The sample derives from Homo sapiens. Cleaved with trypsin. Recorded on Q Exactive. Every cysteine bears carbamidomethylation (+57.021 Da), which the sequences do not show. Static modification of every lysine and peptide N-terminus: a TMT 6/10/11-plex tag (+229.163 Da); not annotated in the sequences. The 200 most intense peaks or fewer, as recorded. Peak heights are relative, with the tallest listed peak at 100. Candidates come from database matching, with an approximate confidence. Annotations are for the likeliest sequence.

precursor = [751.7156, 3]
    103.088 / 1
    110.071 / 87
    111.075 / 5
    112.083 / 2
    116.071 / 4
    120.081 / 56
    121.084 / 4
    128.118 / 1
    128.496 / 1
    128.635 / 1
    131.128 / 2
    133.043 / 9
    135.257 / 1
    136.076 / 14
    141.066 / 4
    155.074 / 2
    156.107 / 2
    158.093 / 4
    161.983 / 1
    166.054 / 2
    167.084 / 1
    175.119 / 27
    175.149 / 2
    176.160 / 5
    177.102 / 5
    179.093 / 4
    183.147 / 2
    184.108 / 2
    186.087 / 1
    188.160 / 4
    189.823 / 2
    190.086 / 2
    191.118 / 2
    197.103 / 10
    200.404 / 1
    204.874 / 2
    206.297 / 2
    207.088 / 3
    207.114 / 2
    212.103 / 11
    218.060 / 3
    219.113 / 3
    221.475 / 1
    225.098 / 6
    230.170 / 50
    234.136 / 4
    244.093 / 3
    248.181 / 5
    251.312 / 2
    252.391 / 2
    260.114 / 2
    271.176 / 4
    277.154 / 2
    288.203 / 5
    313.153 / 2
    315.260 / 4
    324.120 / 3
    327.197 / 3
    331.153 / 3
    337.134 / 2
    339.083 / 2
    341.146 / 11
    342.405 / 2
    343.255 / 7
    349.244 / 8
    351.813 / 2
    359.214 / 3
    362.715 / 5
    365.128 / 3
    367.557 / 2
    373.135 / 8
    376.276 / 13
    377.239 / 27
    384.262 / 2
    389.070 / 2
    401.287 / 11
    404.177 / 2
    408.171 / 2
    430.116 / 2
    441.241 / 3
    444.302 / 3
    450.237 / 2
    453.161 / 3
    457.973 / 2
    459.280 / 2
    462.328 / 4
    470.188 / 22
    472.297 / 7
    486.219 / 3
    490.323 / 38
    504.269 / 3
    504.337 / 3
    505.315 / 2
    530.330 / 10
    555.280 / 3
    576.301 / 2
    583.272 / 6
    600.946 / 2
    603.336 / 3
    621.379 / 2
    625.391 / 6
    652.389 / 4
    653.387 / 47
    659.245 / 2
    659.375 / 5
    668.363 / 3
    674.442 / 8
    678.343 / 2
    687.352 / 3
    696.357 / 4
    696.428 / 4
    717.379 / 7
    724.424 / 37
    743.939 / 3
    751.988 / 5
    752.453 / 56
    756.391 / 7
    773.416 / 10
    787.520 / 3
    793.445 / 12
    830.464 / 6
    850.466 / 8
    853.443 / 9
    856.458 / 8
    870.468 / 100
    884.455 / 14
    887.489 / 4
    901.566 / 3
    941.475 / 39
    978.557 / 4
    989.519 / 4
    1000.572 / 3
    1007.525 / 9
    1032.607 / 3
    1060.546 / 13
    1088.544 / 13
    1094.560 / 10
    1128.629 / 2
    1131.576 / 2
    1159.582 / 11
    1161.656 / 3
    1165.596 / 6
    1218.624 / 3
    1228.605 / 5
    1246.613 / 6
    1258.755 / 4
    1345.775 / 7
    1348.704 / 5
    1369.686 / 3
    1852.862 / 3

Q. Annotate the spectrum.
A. 110.071 [imm. H] | 111.075 [imm. H 13C] | 120.081 [imm. F] | 121.084 [imm. F 13C] | 133.043 [imm. C(cam)] | 136.076 [imm. Y] | 158.093 [y1-17] | 175.119 [y1] | 184.108 [int. PN-28] | 191.118 [int. FA-28] | 197.103 [int. SH-28] | 207.088 [int. SH-18] | 212.103 [int. PN] | 218.060 [int. CG] | 219.113 [int. FA] | 225.098 [int. SH] | 230.170 [intact tag] | 244.093 [int. NE] | 271.176 [y2-17] | 277.154 [int. LY] | 288.203 [y2] | 341.146 [int. PNE] | 349.244 [a1] | 365.128 [int. CGF] | 373.135 [int. NEE] | 377.239 [b1] | 384.262 [y3-17] | 401.287 [y3] | 462.328 [a2] | 470.188 [int. PNEE] | 486.219 [int. NEEL] | 490.323 [b2] | 504.269 [y8^2] | 530.330 [y4] | 583.272 [int. PNEEL] | 625.391 [a3] | 653.387 [b3] | 659.375 [y5] | 696.357 [int. PNEELL] | 696.428 [a4] | 724.424 [b4] | 756.391 [y6-17] | 773.416 [y6] | 853.443 [y7-17] | 856.458 [a5] | 870.468 [y7] | 884.455 [b5] | 941.475 [b6] | 989.519 [y8-18] | 1007.525 [y8] | 1060.546 [a7] | 1088.544 [b7] | 1094.560 [y9] | 1159.582 [b8] | 1165.596 [y10] | 1218.624 [a9] | 1228.605 [b9-18] | 1246.613 [b9] | 1369.686 [y12] | 1852.862 [b14]

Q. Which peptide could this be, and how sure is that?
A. FLYACGFASHPNEELLR
Est. probability: 99%

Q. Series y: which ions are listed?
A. y1, y2, y3, y4, y5, y6, y7, y8, y9, y10 and y12.

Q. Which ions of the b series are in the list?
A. b1, b2, b3, b4, b5, b6, b7, b8, b9 and b14.

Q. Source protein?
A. Microsomal triglyceride transfer protein large subunit (MTTP, P55157), residues 393 to 409.